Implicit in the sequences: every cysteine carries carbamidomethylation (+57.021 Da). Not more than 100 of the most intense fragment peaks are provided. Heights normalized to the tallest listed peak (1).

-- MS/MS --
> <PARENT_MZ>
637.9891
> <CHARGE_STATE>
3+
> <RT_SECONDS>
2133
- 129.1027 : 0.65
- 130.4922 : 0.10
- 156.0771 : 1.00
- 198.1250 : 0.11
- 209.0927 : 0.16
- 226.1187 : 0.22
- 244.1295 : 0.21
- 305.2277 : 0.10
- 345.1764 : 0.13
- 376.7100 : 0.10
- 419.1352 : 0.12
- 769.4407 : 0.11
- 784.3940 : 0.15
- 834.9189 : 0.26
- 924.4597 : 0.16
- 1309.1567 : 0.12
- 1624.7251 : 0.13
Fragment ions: 156.0771 y1, 226.1187 b2-H2O, 244.1295 b2, 345.1764 b3, 784.3940 y15++, 834.9189 y16++, 924.4597 y9
ID: DKTSDAKNKANELGNAVH, low

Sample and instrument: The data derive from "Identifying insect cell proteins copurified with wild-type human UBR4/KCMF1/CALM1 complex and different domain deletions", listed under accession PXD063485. The biological material was derived from Trichoplusia ni. Sample details: strain: High Five cells; material: purified recombinant human UBR4/KCMF1/CALM1 complex with copurified insect proteins; extract: HisTrap affinity and size-exclusion purification. enzyme=Asp-N. Run on Orbitrap Exploris 480, fragmented with HCD.